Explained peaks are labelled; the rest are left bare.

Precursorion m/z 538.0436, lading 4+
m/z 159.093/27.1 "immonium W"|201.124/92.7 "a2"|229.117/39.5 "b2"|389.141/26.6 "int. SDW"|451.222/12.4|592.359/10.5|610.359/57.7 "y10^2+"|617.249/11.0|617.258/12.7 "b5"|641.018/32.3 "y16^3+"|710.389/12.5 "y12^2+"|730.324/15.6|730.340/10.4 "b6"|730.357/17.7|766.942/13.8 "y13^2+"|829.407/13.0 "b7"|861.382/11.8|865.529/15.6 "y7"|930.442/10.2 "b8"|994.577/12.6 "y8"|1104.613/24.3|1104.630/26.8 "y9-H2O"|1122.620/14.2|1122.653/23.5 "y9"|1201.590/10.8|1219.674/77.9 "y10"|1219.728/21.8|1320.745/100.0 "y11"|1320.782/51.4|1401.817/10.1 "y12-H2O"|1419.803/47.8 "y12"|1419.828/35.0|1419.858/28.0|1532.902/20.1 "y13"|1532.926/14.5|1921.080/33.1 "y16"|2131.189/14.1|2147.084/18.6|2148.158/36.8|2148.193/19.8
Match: DLSDWLVTPQESHKLRKP
ID confidence: 0.90
Share of listed intensity explained: 66%; Protein's organism: Homo sapiens; Neutral mass: 2148.145 Da; Order taken from the database: D1-L2, S3-W5, S12-P18

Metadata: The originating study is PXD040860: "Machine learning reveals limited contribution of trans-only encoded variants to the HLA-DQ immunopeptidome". Sample organism: Homo sapiens. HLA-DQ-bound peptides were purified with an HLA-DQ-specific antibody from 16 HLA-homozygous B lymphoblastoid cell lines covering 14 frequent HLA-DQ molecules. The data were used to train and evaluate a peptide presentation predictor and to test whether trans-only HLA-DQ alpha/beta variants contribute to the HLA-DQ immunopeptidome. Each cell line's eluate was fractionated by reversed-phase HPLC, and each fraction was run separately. Conditions of this sample: run type: fraction series; strain: IHW09075; material: HLA-homozygous B lymphoblastoid cells; medium: RPMI with 15% fetal bovine serum and sodium pyruvate; extract: HLA-DQ-bound peptides (SPVL3 antibody affinity eluate); fraction: RP-HPLC fraction 22. The peptides were analyzed without enzymatic digestion. The spectra were recorded on TripleTOF 5600.